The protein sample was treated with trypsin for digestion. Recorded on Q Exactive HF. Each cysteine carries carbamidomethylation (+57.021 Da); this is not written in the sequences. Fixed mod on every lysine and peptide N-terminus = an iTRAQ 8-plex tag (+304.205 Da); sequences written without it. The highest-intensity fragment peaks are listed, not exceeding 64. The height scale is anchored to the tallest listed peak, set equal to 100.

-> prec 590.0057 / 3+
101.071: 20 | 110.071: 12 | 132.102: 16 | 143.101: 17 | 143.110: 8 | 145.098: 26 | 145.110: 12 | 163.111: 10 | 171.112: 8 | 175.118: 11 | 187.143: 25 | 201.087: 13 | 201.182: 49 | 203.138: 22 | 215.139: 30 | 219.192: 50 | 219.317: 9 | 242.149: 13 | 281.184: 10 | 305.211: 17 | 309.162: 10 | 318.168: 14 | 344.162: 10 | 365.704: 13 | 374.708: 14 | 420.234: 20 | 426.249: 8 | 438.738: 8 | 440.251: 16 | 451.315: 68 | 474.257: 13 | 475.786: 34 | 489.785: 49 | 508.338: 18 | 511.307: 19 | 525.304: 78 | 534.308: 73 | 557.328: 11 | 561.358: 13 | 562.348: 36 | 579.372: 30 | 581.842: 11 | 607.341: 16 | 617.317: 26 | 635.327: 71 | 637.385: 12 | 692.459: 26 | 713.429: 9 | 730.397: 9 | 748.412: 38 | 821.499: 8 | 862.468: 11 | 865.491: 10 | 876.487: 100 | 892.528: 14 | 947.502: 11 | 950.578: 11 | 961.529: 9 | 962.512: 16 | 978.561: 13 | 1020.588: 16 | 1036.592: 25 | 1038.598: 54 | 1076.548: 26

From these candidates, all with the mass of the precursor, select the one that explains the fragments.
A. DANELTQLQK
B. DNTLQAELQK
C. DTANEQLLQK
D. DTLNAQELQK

DNTLQAELQK, option B.

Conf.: 99%
Peak annotations:
- immonium Q, 101.071
- tag ion, 305.211
- b1, 420.234
- y1, 451.315
- y2-NH3, 562.348
- y2, 579.372
- a3, 607.341
- b3-H2O, 617.317
- b3, 635.327
- y3, 692.459
- b4-H2O, 730.397
- b4, 748.412
- y4, 821.499
- y5, 892.528
- b6, 947.502
- y6, 1020.588
- b7, 1076.548